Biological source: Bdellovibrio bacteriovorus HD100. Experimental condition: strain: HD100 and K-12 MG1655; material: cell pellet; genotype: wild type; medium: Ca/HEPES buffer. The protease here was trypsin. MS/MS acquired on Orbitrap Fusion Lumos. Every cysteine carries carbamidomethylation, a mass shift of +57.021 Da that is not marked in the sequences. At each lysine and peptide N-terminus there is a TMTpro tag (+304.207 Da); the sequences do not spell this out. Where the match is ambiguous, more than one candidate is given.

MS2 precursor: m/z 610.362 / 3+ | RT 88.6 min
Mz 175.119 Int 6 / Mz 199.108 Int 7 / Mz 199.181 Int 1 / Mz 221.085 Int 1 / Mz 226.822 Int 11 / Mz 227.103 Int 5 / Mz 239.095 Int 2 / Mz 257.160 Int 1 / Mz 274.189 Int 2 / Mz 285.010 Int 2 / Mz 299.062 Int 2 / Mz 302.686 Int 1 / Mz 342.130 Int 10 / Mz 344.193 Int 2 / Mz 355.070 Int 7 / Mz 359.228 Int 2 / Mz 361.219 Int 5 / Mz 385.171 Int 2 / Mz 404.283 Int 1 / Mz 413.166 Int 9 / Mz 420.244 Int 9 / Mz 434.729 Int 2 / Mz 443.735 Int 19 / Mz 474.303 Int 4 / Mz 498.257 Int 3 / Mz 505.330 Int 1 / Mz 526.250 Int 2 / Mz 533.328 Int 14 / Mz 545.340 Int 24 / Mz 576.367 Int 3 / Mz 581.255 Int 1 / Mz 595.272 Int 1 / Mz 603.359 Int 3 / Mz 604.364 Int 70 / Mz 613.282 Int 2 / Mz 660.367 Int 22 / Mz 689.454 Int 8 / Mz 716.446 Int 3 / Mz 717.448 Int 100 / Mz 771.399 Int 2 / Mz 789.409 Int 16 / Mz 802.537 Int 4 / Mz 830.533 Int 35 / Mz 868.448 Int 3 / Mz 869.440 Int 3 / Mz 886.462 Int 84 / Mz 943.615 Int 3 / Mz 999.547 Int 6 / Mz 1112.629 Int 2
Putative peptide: DLALLLPEDAISVR (secure)
Modified residues: only the fixed ones
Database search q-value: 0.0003
Source protein: FAD dependent oxidoreductase domain-containing protein (Bd3778, Q6MGY8)
Neutral mass: 1828.064 Da
Stretches of unproven order: none
Labelled peaks: 175.119 y1; 199.108 int. PE-28; 227.103 int. PE; 257.160 y2-17; 274.189 y2; 342.130 int. PED; 344.193 y3-17; 361.219 y3; 413.166 int. PEDA; 420.244 b1; 434.729 y8-18^2; 443.735 y8^2; 474.303 y4; 505.330 a2; 526.250 int. PEDAI; 533.328 b2; 545.340 y5; 576.367 a3; 604.364 b3; 613.282 int. PEDAIS; 660.367 y6; 689.454 a4; 717.448 b4; 771.399 y7-18; 789.409 y7; 802.537 a5; 830.533 b5; 868.448 y8-18; 869.440 y8-17; 886.462 y8; 943.615 b6; 999.547 y9; 1112.629 y10